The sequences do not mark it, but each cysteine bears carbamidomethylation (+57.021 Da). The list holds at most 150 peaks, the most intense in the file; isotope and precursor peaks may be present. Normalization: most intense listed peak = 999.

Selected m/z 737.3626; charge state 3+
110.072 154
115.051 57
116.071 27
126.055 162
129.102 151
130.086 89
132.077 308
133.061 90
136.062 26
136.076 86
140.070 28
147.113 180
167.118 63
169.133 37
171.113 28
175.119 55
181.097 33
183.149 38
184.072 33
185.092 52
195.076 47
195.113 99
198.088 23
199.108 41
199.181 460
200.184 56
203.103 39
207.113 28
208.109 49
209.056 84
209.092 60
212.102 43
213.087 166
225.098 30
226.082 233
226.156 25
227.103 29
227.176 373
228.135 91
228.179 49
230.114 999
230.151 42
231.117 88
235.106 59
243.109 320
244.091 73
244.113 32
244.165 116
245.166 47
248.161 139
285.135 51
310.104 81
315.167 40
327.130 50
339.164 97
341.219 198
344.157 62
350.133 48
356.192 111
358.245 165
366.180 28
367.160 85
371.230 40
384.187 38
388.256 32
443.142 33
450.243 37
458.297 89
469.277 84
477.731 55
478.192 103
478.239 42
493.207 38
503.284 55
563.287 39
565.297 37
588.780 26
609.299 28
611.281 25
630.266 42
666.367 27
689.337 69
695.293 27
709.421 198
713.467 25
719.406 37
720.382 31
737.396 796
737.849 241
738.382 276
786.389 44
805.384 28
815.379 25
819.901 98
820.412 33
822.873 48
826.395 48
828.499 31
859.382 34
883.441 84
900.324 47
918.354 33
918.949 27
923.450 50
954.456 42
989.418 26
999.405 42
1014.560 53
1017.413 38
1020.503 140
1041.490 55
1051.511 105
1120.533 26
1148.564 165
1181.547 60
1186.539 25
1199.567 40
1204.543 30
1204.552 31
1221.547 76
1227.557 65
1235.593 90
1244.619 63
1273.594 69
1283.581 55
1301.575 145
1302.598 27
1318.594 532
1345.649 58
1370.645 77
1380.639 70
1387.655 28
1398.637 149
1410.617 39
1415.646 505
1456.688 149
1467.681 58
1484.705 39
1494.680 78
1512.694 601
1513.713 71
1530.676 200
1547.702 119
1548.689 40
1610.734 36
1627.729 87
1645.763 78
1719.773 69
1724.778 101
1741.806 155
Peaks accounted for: 133.061 -> y1 +N; 230.114 -> y2 +P; 344.157 -> y3 +N; 1547.702 -> y13; 822.873 -> y14^2 +P; 1741.806 -> y15 +P; 227.176 -> b2 +IL; 341.219 -> b3 +N; 469.277 -> b4 +Q; 115.051 -> y1-H2O; 212.102 -> y2-H2O; 213.087 -> y2-NH3; 327.130 -> y3-NH3; 1530.676 -> y13-NH3; 1627.729 -> y14-NH3; 1724.778 -> y15-NH3; 199.181 -> a2; 356.192 -> internal LNQ; 493.207 -> internal QSYN; 689.337 -> internal PPTQQH; 110.072 -> H immonium; 136.076 -> Y immonium; 200.184 -> a2 iso1; 228.179 -> b2 iso1; 231.117 -> y2 iso1
Best hit: ILNQPPPPTQQHHQSYNPN 90%
Modified residues: none; Elemental formula: C97H144N30O30; Theoretical neutral mass: 2209.0665 Da; Mass error: -0.2 ppm; Backbone bonds with an ion: 8 of 18; Species: Spodoptera frugiperda; Stretches of unproven order: P7-Y16

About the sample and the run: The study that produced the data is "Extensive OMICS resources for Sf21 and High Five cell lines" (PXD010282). Organisms in this study: Spodoptera frugiperda and Trichoplusia ni. Experimental condition: strain: Sf21; material: cells; extract: tryptic peptides, high pH reversed-phase prefractionated; method: MaxQuant Andromeda peak list, HCD FTMS. Digestion was done with trypsin. Where isotope peaks gave a fragment's charge, it was converted to its singly charged m/z.